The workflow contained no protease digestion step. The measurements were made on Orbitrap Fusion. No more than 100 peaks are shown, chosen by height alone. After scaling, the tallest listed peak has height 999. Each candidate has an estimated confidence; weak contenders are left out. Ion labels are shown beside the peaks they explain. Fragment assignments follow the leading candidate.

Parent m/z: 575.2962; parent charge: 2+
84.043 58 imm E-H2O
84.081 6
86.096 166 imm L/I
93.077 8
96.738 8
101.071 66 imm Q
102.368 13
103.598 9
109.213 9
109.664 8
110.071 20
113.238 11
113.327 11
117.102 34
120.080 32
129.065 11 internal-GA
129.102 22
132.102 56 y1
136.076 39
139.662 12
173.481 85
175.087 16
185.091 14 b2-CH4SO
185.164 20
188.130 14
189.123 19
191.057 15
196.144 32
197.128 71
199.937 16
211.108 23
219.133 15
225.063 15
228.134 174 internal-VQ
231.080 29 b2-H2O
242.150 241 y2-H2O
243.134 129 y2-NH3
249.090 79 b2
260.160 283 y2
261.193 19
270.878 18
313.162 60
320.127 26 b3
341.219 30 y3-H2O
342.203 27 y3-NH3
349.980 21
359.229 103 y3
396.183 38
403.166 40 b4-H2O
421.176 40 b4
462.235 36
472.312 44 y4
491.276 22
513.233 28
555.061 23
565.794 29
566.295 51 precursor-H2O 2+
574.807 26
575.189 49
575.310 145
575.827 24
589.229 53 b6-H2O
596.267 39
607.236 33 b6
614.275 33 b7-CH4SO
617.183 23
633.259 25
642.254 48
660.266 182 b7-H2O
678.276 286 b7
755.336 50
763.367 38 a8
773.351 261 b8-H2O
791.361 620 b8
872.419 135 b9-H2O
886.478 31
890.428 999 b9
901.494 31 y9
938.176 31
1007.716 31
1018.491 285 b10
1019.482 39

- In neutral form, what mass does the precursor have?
  M = (m/z − 1.00728) × 2 = 1148.578 Da.

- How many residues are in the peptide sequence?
  Number of residues: 11.

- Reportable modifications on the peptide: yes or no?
  Modified: yes (oxidation on M1).

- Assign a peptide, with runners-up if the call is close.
  M[Oxidation]TATEGAIVQI (prob. 99%)

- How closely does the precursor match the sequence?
  Theory gives m/z 575.2946; the error is then +2.7 ppm.

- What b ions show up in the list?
  b2, b3, b4, b6, b7, b8, b9 and b10.

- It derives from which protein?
  T cell receptor alpha variable 1-2 (TRAV1-2, A0A0B4J238), residues 27 to 37.

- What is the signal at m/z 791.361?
  m/z 791.361 is identified as b8, representing the first 8 residues (MTATEGAI), charge 1+.